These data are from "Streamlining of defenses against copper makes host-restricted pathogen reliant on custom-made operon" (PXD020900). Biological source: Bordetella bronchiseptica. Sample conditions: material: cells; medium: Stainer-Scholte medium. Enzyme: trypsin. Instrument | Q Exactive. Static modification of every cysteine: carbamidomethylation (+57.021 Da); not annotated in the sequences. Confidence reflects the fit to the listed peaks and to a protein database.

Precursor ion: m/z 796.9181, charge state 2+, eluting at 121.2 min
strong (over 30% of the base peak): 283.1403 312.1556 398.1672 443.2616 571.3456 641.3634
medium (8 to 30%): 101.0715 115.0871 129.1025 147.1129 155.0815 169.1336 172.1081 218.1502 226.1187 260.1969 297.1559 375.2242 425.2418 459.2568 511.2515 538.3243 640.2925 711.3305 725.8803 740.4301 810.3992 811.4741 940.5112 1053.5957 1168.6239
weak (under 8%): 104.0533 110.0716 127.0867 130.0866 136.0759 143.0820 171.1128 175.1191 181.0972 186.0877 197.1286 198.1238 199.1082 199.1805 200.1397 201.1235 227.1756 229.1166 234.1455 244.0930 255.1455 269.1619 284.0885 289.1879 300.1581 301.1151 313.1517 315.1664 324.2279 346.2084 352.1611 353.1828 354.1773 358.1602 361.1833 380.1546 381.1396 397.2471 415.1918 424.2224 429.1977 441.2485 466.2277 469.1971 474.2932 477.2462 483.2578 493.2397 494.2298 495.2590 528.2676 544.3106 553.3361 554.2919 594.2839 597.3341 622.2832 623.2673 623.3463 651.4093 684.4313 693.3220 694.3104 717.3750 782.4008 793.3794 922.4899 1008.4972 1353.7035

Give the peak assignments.
y1 +K	147.1129
y2 +A	218.1502
y3 +A	289.1879
y4 +G	346.2084
y5 +P	443.2616
y6 +T	544.3106
y7 +P	641.3634
y8 +V	740.4301
y9 +A	811.4741
y10 +E	940.5112
y11 +L	1053.5957
y12 +D	1168.6239
y14 +GQ	1353.7035
y15(2+) +P	725.8803
b2 +AA	143.0820
b4 +PG	297.1559
y1-18	129.1025
y1-17	130.0866
y2-18	200.1397
y2-17	201.1235
y7-18	623.3463
y15-17(2+)	717.3750
a2	115.0871
a4	269.1619
int APG	226.1187
int PGQ	283.1403
int EAV	300.1581
int GQD	301.1151
int PTPG	353.1828
int APGQ	354.1773
int DLE	358.1602
int PGQD	398.1672
int PTPGA	424.2224
int DLEA	429.1977
int PTPGAA	495.2590
int PGQDL	511.2515
int PGQDLE	640.2925
immonium Q	101.0715

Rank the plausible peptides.
AAPGQDLEAVPTPGAAK - 99%

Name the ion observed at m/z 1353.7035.
The identity of the m/z 1353.7035 peak is y14: the last 14 residues (GQDLEAVPTPGAAK), charge 1+.

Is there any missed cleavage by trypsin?
No.